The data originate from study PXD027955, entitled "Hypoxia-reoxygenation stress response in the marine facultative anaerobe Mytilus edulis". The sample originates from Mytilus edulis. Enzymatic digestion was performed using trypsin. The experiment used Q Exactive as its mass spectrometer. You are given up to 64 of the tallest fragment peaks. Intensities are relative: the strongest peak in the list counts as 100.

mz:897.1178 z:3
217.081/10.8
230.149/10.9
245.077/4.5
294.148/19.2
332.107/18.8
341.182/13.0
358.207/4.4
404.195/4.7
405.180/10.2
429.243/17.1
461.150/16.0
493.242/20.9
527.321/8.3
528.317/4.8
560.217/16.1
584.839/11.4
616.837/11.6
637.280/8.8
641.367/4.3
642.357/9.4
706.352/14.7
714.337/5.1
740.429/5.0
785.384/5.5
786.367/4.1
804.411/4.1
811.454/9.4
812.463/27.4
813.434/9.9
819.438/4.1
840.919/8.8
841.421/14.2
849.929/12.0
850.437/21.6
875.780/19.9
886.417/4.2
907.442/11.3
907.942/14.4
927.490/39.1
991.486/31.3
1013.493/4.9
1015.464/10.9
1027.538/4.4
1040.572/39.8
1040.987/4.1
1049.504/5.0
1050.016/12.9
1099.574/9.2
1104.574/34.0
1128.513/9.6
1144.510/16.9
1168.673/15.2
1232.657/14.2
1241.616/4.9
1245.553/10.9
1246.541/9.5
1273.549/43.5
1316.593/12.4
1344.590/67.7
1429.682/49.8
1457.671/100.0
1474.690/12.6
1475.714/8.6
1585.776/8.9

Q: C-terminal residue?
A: Lysine, written K.

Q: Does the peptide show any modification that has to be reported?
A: Yes. What should be reported: oxidation on M23.

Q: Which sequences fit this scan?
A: TDDEVVAREEEAIKLDGLNVAQM[Oxidation]K
Estimated probability: 99%
Also possible: -

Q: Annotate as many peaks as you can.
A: b13 at 1457.671; b12 at 1344.590; a13 at 1429.682; b11 at 1273.549; y10-64 at 1040.572; y9-64 at 927.490; y10 at 1104.574; y9 at 991.486; y8-64 at 812.463; b15^2 M+1 at 850.437; y4 at 493.242; prec-64^3 at 875.780; y2 at 294.148; b3 at 332.107; y4-64 at 429.243; b10 at 1144.510; b5 at 560.217; b4 at 461.150; y6 at 706.352; b16^2 M+1 at 907.942; y11 at 1232.657; b15-17^2 at 841.421; a12 at 1316.593; b15^2 at 849.929; y11^2 at 616.837; y11-64^2 at 584.839; b16^2 at 907.442; y2-64 at 230.149; a11 at 1245.553; b9 at 1015.464; b2 at 217.081; y3-17 at 405.180; y6-64 at 642.357; b14 at 1585.776; b11^2 at 637.280; b15-18^2 at 840.919; b19^2 at 1049.504; y3-18 at 404.195; int. DE at 245.077; y3-64 at 358.207; b8 at 886.417; y7 at 819.438

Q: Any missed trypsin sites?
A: Cleavage did not occur after R8 and K14; the total is 2.